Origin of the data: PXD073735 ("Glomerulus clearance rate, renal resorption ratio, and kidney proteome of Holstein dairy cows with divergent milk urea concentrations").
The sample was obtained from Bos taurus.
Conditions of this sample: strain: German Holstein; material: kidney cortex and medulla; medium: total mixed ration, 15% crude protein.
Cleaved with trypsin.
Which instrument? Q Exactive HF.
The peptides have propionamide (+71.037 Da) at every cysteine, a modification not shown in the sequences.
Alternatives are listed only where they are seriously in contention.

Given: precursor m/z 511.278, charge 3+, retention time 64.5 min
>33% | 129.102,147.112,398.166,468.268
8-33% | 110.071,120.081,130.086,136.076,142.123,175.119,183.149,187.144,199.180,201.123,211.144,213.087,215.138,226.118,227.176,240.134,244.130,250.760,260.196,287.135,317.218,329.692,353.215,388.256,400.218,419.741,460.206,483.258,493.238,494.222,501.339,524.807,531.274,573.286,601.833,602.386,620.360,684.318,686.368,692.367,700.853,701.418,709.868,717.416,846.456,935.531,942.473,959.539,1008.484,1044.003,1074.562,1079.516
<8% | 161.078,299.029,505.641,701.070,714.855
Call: LTDKDIEDTLAGIK - high
Modified residues: none
Explained intensity: 43%
Cleavages seen: 13 of 13
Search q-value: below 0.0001
Source protein: EFHA1 protein (MICU2, A4FV38)
Protein positions: 124-137
Organism: Bos taurus
Order not shown by the fragments: none
Explained peaks: 129.102 (y1-H2O), 147.112 (y1), 717.416 (y7), 388.256 (y4), 846.456 (y8), 187.144 (a2), 709.868 (y13^2), 573.286 (b5), 601.833 (y11^2), 130.086 (y1-NH3), 1074.562 (y10), 501.339 (y5), 317.218 (y3), 215.138 (b2), 260.196 (y2), 460.206 (TDKD internal), 602.386 (y6), 959.539 (y9), 686.368 (b6)